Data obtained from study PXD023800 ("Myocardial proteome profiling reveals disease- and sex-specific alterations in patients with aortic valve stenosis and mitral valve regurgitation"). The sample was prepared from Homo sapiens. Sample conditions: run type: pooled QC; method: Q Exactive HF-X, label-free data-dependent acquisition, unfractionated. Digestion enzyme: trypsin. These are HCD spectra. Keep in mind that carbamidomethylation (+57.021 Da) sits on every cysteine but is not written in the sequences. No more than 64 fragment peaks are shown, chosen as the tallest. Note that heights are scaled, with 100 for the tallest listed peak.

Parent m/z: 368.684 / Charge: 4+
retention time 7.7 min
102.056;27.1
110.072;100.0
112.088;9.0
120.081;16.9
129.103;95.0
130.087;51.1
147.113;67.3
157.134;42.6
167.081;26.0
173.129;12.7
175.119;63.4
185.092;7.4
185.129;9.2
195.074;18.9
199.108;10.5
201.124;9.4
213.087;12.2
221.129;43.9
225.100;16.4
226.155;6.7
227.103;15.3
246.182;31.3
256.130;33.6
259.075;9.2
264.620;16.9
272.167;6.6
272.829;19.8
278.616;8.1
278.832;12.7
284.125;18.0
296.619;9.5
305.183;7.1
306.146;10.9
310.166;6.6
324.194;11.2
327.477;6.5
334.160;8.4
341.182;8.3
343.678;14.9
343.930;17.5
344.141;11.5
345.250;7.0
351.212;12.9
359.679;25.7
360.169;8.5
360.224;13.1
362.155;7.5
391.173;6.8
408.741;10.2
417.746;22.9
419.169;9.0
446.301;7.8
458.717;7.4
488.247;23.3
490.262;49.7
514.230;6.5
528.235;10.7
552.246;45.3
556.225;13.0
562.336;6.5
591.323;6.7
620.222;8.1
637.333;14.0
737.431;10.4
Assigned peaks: 147.113 -> y1 | 246.182 -> y2 | 345.250 -> y3 | 173.129 -> y3++ | 446.301 -> y4 | 737.431 -> y7 | 417.746 -> y8++ | 278.832 -> y8+++ | 129.103 -> y1-H2O | 130.087 -> y1-NH3 | 408.741 -> y8-H2O++ | 213.087 -> b2-CH4SO | 259.075 -> b2-H2O | 620.222 -> b5-H2O | 102.056 -> a1 | 362.155 -> SHH internal | 591.323 -> PGHTVV internal | 110.072 -> imm(H)
Leading candidate: EM[Oxidation]SHHPPGHTVVK
Conf.: confident, 99%
Matched intensity: 40%
From protein: Sarcoplasmic reticulum histidine-rich calcium-binding protein (HRC, P23327)
Protein positions: 460-472
Organism: Homo sapiens